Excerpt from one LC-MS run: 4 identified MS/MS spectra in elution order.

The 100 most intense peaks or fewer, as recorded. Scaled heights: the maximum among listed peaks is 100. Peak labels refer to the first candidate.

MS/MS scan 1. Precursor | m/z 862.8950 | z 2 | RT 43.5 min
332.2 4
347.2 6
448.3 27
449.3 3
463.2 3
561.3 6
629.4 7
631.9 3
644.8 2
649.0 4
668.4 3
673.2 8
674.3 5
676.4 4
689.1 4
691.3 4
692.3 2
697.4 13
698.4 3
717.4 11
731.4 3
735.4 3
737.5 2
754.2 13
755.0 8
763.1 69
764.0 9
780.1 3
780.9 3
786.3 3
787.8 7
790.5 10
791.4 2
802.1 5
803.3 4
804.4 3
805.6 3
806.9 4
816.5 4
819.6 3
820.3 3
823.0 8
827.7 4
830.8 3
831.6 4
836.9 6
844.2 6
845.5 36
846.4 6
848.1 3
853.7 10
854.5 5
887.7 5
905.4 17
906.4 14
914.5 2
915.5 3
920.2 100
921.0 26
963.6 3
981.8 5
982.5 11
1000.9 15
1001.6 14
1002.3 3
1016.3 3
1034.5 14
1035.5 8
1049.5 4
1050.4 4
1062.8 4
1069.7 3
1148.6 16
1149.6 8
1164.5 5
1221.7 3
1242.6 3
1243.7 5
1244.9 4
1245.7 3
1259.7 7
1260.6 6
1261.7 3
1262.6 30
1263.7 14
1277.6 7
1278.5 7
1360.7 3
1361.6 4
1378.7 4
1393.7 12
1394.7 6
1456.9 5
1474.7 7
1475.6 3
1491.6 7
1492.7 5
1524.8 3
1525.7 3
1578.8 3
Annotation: y(3) (347.2) | y(4) (448.3) | y(5) (561.3) | y(6) (676.4) | y(7) (790.5) | y(8) (905.4) | y(9) (1034.5) | y(10) (1148.6) | y(11) (1262.6) | y(12) (1393.7) | y(12)²⁺ (697.4) | y(13) (1524.8) | y(13)²⁺ (763.1) | b(3) (332.2) | b(4) (463.2) | b(6) (691.3) | b(7) (820.3) | b(9) (1049.5) | b(10) (1164.5) | b(11) (1277.6) | b(12) (1378.7) | b(13) (1491.6) | b(14) (1578.8) | b(6)-H2O (673.2) | b(7)-NH3 (803.3) | b(12)-NH3 (1361.6) | b(13)-NH3 (1474.7) | precursor-H2O²⁺ (853.7) | y(4) iso1 (449.3) | b(6) iso1 (692.3) | y(7) iso1 (791.4) | y(9) iso1 (1035.5) | y(10) iso1 (1149.6) | y(11) iso1 (1263.7) | y(12) iso1 (1394.7) | b(13)-NH3 iso1 (1475.6) | b(13) iso1 (1492.7) | y(13) iso1 (1525.7)
Putative IDs:
- SIMMNNEDNDITLSK 0.99
Formula: C69H117N19O28S2 | Explained intensity: 44% | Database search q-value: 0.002

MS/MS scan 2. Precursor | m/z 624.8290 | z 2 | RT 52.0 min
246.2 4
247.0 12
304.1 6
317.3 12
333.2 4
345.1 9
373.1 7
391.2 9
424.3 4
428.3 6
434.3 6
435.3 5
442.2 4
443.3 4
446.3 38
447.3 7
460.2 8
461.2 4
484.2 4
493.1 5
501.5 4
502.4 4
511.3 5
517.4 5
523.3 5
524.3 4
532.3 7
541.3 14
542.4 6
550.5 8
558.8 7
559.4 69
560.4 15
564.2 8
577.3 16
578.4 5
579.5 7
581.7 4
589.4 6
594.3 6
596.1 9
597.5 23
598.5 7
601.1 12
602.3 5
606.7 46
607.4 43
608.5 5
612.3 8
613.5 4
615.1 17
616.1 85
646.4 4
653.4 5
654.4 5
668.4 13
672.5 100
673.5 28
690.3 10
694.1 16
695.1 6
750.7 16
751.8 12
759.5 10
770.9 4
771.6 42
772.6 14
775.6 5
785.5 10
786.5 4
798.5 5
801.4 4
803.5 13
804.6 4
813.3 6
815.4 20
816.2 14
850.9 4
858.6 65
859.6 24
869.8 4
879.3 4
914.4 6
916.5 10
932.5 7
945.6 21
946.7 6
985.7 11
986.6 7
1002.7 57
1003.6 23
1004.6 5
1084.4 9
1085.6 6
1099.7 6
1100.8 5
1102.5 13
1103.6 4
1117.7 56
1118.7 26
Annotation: y(2) (246.2) | y(3) (317.3) | y(4) (446.3) | y(5) (559.4) | y(6) (672.5) | y(7) (771.6) | y(8) (858.6) | y(9) (945.6) | y(10) (1002.7) | y(11) (1117.7) | b(2) (247.0) | b(3) (304.1) | b(4) (391.2) | b(6) (577.3) | b(7) (690.3) | b(8) (803.5) | b(9) (932.5) | b(11) (1102.5) | y(5)-H2O (541.3) | y(6)-H2O (654.4) | y(11)-H2O (1099.7) | b(4)-H2O (373.1) | b(5)-H2O (460.2) | b(8)-H2O (785.5) | b(9)-H2O (914.4) | precursor-H2O²⁺ (616.1) | y(4) iso1 (447.3) | y(5) iso1 (560.4) | b(6) iso1 (578.4) | y(6) iso1 (673.5) | y(7) iso1 (772.6) | b(8) iso1 (804.6) | y(8) iso1 (859.6) | y(9) iso1 (946.7) | y(11)-H2O iso1 (1100.8) | b(11) iso1 (1103.6) | y(11) iso1 (1118.7)
Putative IDs:
- MN[+0.9840]GSSVLLEAVK 0.95
Formula: C53H93N13O19S | Explained intensity: 60% | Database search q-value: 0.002

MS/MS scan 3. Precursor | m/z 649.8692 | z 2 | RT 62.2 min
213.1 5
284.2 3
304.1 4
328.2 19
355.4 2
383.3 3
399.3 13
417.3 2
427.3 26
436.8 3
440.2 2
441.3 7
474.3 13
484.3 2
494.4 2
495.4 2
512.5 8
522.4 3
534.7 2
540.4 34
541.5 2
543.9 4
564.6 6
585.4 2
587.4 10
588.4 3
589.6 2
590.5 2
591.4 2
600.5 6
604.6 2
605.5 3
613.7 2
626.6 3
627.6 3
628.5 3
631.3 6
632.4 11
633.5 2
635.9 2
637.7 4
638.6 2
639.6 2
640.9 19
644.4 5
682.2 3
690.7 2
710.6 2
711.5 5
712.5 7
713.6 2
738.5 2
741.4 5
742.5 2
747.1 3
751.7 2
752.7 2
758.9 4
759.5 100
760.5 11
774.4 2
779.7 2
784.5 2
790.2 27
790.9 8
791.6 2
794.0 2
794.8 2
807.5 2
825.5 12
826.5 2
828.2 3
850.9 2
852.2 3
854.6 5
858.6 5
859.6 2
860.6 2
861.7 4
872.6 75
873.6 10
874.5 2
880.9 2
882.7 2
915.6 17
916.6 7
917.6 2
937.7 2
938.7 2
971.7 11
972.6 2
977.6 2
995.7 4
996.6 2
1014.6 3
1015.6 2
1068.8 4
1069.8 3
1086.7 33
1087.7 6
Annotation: y(2) (304.1) | y(4) (474.3) | y(5) (587.4) | y(6) (644.4) | y(7) (759.5) | y(8) (872.6) | y(9) (971.7) | y(10) (1086.7) | y(10)²⁺ (543.9) | b(3) (328.2) | b(4) (427.3) | b(5) (540.4) | b(7) (712.5) | b(8) (825.5) | b(9) (882.7) | b(10) (995.7) | b(5)-H2O (522.4) | b(8)-H2O (807.5) | a(5) (512.5) | a(4) or y(3)-H2O (399.3) | precursor-H2O²⁺ (640.9) | b(5) iso1 (541.5) | y(5) iso1 (588.4) | b(7) iso1 (713.6) | y(7) iso1 (760.5) | b(8) iso1 (826.5) | y(8) iso1 (873.6) | y(9) iso1 (972.6) | b(10) iso1 (996.6) | y(10) iso1 (1087.7)
Putative IDs:
- VLDVLN[+0.9840]GLGIER 0.99
Formula: C57H99N15O19 | Explained intensity: 64% | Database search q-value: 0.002

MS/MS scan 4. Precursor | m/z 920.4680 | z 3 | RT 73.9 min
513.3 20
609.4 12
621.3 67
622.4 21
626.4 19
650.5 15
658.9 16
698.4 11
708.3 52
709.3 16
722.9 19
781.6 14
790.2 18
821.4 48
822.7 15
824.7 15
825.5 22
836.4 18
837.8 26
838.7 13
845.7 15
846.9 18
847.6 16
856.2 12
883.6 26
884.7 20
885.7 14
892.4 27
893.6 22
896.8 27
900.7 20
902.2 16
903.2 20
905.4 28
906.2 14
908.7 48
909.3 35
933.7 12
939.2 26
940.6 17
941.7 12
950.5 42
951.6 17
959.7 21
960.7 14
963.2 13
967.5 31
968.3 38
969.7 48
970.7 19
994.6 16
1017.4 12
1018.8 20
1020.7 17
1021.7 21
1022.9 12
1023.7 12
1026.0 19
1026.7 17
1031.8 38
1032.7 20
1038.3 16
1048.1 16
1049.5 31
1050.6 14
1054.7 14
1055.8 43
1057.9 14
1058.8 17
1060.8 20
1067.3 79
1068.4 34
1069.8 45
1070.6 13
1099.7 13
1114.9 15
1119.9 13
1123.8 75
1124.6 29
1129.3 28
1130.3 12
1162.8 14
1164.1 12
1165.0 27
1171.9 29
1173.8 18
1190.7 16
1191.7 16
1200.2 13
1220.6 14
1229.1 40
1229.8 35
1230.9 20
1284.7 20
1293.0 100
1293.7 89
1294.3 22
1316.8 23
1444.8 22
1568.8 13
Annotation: y(5) (621.3) | y(6) (708.3) | y(7) (821.4) | y(8) (892.4) | y(9) (1020.7) | y(11) (1190.7) | y(16)²⁺ (824.7) | y(20)²⁺ (967.5) | y(21)²⁺ (1031.8) | y(22)²⁺ (1067.3) | y(23)²⁺ (1123.8) | b(5) (513.3) | b(8) (825.5) | b(17) (1568.8) | b(21)²⁺ (969.7) | b(22)²⁺ (1026.0) | b(23)²⁺ (1069.8) | b(27)²⁺ (1293.0) | b(6)-NH3 (609.4) | b(6) or b(14)-H2O²⁺ (626.4) | y(19)²⁺ or b(10) (939.2) | y(5) iso1 (622.4) | y(6) iso1 (709.3)
Putative IDs:
- DAINVIAQGGDGGTADIGLQALSGM[+15.9949]LER at M+1 0.90
Formula: C114H192N34O43S | Explained intensity: 34% | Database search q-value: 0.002

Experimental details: Experimental condition: run type: fraction series; organism: Methanosaeta and Candidatus Velamenicoccus archaeovorus (enrichment culture); material: cells; medium: methanogenic medium with limonene as carbon source; fraction: gel slice 10. Proteolytic enzyme: trypsin. Instrument used: LTQ Orbitrap Velos. Fragmentation used: CID. Expect fragment mass errors of up to 0.5 m/z.